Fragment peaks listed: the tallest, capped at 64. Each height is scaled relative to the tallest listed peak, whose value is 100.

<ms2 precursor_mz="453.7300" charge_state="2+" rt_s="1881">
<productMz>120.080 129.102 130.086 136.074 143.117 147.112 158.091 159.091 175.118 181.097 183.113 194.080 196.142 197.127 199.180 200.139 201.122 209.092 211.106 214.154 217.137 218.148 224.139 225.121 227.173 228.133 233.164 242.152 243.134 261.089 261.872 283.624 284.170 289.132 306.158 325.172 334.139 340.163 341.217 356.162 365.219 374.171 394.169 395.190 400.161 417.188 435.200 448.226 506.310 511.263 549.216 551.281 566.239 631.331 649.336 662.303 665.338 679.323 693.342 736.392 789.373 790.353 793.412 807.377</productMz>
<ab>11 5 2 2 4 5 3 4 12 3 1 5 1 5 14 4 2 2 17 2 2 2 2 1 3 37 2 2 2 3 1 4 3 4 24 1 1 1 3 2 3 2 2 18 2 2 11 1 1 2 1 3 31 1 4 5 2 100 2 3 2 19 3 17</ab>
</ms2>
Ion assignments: 158.091 (y1-NH3), 175.118 (y1), 200.139 (a2), 211.106 (b2-NH3), 228.133 (b2), 261.089 (internal ME), 283.624 (y4²⁺), 289.132 (y2-NH3), 306.158 (y2), 340.163 (y5²⁺), 341.217 (b3), 356.162 (internal LME-H2O), 374.171 (internal LME), 395.190 (y6-H2O²⁺), 417.188 (y3-H2O), 435.200 (y3), 549.216 (y4-NH3), 566.239 (y4), 662.303 (y5-NH3), 679.323 (y5), 789.373 (y6-H2O), 790.353 (y6-NH3), 807.377 (y6)
Best hit: VQLMEMR (confidence 0.99)
Modifications: none; Formula: C37H67N11O11S2; Mass error: -0.9 ppm; Intensity explained: 73%; Cleavages seen: 6 of 6; Residues the ladder does not order: none

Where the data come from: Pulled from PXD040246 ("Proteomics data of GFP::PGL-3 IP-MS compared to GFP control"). Taxonomy: Caenorhabditis elegans. Conditions of this sample: material: embryos; treatment: heat stress (26 °C); extract: GFP-Trap immunoprecipitation. The protease here was trypsin. The spectra come from Orbitrap Exploris 480, and fragmentation was by HCD.